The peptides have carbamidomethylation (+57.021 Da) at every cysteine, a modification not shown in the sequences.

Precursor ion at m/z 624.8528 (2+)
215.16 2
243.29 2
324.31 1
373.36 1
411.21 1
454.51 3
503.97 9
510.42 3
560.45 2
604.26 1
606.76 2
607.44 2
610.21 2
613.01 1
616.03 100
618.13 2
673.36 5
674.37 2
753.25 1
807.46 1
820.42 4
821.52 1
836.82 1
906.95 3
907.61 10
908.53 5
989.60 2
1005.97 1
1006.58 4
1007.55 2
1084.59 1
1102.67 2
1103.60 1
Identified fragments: y3 +LLK at 373.36, y4 +H at 510.42, y5 +Y at 673.36, y6 +F at 820.42, y7 +S at 907.61, y7(2+) at 454.51, y8 +V at 1006.58, y8(2+) at 503.97, precursor-18(2+) at 616.03, y5+i at 674.37, y6+i at 821.52, y7+i at 908.53, y8+i at 1007.55
Proposed peptides:
- ELVSFYHLLK, probability 0.99
Modified residues: none; Calculated monoisotopic mass: 1247.6914 Da; Precursor mass error: -0.3 ppm; Matched intensity: 83%; Bonds covered: 6 of 9; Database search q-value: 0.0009; Protein match: NAD(P)H-quinone oxidoreductase subunit J (ndhJ, Q8KX38); Neutral mass: 1247.691 Da

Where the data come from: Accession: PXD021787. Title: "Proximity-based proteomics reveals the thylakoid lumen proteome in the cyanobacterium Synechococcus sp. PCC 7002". The study's record names Synechococcus sp. and Picosynechococcus sp. PCC 7002. Conditions of this sample: strain: PCC 7002; material: cells; medium: A+ medium, 37 °C, continuous light; treatment: biotin-phenol 2.5 mM 30 min then H2O2 10 mM 1 min (APEX2 labelling); extract: streptavidin enrichment of biotinylated proteins, on-bead trypsin digest. Enzyme: trypsin. The instrument in this experiment was Q Exactive HF-X. Fragments were measured at unit resolution, so match them within 0.5 m/z.